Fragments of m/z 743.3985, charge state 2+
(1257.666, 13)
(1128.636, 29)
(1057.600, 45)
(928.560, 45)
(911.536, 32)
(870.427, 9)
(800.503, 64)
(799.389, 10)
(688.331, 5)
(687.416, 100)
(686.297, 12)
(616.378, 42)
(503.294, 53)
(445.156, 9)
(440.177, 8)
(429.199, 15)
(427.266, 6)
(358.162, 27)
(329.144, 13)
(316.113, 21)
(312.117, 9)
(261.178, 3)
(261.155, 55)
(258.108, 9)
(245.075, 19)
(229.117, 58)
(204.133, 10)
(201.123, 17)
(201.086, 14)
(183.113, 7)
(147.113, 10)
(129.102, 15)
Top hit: LDEAEQLALK[GG]GGK
Match probability: 50%
Alternative assignments: LDEAEQIALK[GG]GGK (50%)
The sequence fits with Ile and with Leu.
Explained peaks (top candidate):
y6	687.416
y7	800.503
b2	229.117
y3	261.155
y4	503.294
y9	1057.600
y8	928.560
y5	616.378
y8-NH3	911.536
y10	1128.636
b3	358.162
internal DEA	316.113
internal DE	245.075
a2	201.123
b4	429.199
y1-H2O	129.102
internal EA	201.086
y11	1257.666
internal AEQ	329.144
b6	686.297
y2	204.133
y1	147.113
b7	799.389
internal EQ	258.108
b8	870.427
internal DEAE	445.156
internal ALK[GG]	427.266

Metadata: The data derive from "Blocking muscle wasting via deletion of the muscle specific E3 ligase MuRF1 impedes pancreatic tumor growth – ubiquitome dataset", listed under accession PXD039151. Sample species: Mus musculus. The study asks whether the muscle-specific E3 ubiquitin ligase MuRF1 is required for muscle wasting caused by pancreatic cancer. Wild-type and MuRF1 knockout mice received orthotopic KPC pancreatic tumor cells or saline (sham), and tibialis anterior muscles were collected over tumor progression. This dataset covers the ubiquitinome, measured on pooled muscle samples per group. Recorded for this sample: material: tibialis anterior muscle (pooled); extract: diGly (K-ε-GG) ubiquitin remnant peptide enrichment. Proteins were subjected to digestion with trypsin. Setup: Orbitrap Fusion Lumos, HCD.